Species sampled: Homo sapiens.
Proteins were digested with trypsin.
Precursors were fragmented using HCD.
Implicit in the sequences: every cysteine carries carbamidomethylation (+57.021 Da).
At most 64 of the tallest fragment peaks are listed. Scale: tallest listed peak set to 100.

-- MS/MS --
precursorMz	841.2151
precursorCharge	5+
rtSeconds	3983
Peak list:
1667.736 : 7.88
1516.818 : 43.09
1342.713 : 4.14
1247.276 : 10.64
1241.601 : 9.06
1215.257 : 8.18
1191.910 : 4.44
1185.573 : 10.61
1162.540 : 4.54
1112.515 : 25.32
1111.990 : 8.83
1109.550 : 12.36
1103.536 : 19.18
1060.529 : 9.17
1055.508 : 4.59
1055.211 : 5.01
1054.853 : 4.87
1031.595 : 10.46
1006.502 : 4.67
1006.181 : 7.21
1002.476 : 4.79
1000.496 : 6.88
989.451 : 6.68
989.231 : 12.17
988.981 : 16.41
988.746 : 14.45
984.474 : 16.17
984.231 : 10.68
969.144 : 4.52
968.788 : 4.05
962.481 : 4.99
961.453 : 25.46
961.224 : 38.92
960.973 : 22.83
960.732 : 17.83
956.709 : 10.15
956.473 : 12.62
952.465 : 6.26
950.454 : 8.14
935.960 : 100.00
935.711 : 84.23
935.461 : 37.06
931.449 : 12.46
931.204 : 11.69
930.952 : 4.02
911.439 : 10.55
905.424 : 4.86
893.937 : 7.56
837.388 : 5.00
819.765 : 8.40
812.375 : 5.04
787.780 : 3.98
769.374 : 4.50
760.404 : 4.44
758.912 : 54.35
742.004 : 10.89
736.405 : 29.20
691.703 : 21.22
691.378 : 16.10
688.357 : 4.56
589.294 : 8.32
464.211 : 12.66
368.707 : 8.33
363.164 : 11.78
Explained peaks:
ion	m/z
y6	736.405
y6++	368.707
y9 +PVV	1031.595
y13	1516.818
y13++	758.912
y17+++	691.378
y20+++ +NRD	819.765
y22+++ +CD	911.439
b3 +YAQ	363.164
b4 +T	464.211
Likeliest peptide: YAQTPANMFYIVACDNRDQRRDPPQYPVVPVHLDR, probability 60% or other, probability 40%
Precursor neutral mass: 4201.039 Da